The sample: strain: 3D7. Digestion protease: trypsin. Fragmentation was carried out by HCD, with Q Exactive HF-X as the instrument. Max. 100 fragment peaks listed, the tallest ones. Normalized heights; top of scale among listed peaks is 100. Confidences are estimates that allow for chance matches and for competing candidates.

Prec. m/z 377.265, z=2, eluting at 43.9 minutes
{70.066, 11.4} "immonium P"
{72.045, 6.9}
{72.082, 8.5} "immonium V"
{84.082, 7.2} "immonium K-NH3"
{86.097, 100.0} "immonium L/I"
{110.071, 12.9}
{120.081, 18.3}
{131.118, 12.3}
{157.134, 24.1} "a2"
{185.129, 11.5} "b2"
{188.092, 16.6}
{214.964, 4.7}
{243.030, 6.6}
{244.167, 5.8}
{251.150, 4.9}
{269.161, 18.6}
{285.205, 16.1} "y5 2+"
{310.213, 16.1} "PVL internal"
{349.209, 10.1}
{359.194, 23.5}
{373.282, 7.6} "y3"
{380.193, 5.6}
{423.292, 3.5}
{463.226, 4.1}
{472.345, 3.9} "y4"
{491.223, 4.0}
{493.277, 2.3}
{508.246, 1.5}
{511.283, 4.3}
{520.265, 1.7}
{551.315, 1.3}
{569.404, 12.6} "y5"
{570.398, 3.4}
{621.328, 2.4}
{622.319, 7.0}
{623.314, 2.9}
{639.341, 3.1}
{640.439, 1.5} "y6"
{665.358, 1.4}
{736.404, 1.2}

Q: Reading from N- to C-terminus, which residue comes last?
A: The residue is lysine (K).

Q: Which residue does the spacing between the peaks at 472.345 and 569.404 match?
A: The residue matching the gap of 97.059 is proline (P), residue mass 97.053.

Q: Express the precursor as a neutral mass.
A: With 1.00728 as the proton mass, (m/z − 1.00728) × 2 = 752.515 Da.

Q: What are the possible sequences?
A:
  LAPVLIK, probability 95%

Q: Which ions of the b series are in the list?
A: b2.

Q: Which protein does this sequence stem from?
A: Glycylpeptide N-tetradecanoyltransferase (NMT, Q8ILW6), residues 174 to 180.

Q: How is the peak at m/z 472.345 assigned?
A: The peak at m/z 472.345 is assigned to y4, which represents the last 4 residues (VLIK), charge 1+.

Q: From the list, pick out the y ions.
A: y3, y4, y5 and y6.